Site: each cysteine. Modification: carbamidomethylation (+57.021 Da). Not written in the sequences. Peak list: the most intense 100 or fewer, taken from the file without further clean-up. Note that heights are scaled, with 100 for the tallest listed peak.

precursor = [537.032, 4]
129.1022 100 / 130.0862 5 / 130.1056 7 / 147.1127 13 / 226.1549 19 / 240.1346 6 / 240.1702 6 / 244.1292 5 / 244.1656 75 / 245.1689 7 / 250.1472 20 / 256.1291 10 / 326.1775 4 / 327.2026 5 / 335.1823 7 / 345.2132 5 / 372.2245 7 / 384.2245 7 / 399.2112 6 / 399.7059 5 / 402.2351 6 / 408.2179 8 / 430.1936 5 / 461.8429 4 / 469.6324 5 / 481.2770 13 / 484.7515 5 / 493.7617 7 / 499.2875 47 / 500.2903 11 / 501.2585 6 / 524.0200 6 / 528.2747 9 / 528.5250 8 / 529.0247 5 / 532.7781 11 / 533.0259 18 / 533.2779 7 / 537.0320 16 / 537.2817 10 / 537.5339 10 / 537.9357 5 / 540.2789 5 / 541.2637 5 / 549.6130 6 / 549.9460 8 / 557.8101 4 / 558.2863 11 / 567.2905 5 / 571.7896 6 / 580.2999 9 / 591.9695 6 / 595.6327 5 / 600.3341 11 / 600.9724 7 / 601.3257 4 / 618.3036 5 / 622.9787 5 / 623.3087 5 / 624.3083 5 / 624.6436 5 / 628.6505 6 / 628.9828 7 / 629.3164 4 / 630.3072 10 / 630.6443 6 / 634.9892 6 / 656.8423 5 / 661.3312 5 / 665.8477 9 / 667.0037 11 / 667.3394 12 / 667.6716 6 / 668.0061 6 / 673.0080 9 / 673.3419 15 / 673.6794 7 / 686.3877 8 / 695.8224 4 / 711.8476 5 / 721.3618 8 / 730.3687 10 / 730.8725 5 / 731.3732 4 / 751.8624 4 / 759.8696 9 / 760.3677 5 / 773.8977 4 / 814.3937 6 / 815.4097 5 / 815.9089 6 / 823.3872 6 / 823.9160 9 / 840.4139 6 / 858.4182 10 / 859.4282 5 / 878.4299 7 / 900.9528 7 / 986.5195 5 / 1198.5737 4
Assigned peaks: b2(2+) = 129.1022; y1-17 = 130.0862; y1 = 147.1127; y2-18 = 226.1549; b2-17 = 240.1702; int. KD = 244.1292; y2 = 244.1656; y2+i = 245.1689; y5(2+) = 250.1472; int. TPG = 256.1291; y3-18 = 327.2026; b6-17(2+) = 335.1823; y3 = 345.2132; b3 = 372.2245; y4-18 = 384.2245; b7-18(2+) = 399.2112; b7-17(2+) = 399.7059; y4 = 402.2351; b7(2+) = 408.2179; int. KDGE = 430.1936; y5-18 = 481.2770; y9-18(2+) = 484.7515; y9(2+) = 493.7617; y5 = 499.2875; y5+i = 500.2903; p-17(4+) = 532.7781; p-17(4+)+i = 533.0259; p-17(4+)+2i = 533.2779; p(4+) = 537.0320; p(4+)+i = 537.2817; p(4+)+2i = 537.5339; b5-18 = 540.2789; b5-17 = 541.2637; b14(3+) = 549.6130; b14(3+)+i = 549.9460; y10(2+) = 557.8101; b5 = 558.2863; b10-17(2+) = 571.7896; b10(2+) = 580.2999; y16(3+) = 591.9695; y6 = 600.3341; b16(3+) = 600.9724; y11(2+) = 601.3257; y17(3+) = 630.3072; y17(3+)+i = 630.6443; y12-18(2+) = 656.8423; y12(2+) = 665.8477; b18(3+) = 667.0037; b18(3+)+i = 667.3394; b18(3+)+2i = 667.6716; b18(3+)+3i = 668.0061; y18(3+) = 673.0080; y18(3+)+i = 673.3419; y18(3+)+2i = 673.6794; b6 = 686.3877; y13-18(2+) = 721.3618; y13(2+) = 730.3687; y13(2+)+i = 730.8725; y13(2+)+2i = 731.3732; b14-17(2+) = 815.4097; b14-17(2+)+i = 815.9089; b14(2+) = 823.9160; y8-18 = 840.4139; y8 = 858.4182; y8+i = 859.4282; b16(2+) = 900.9528; y9 = 986.5195
Candidate: KKDGEKEESKKEETPGTPK
Estimated confidence: near certain, 99%
Modified residues: none
Chemical formula: C90H153N25O35
Monoisotopic mass: 2144.0961 Da
Protein's organism: Homo sapiens
Precursor neutral mass: 2144.099 Da
Residues the ladder does not order: G4-E5

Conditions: Taxonomy: Homo sapiens. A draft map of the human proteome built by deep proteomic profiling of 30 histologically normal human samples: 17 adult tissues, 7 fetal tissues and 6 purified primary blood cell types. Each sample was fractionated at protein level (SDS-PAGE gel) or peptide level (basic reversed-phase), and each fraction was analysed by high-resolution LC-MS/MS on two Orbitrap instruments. Sample conditions: clinical group: histologically normal; time: fetal; material: ovary; extract: basic reversed-phase peptide fractionation; method: basic reversed-phase fractionation, LTQ Orbitrap Elite; fraction: 13. Proteins were cut into peptides with trypsin. Note that fragmentation was by HCD.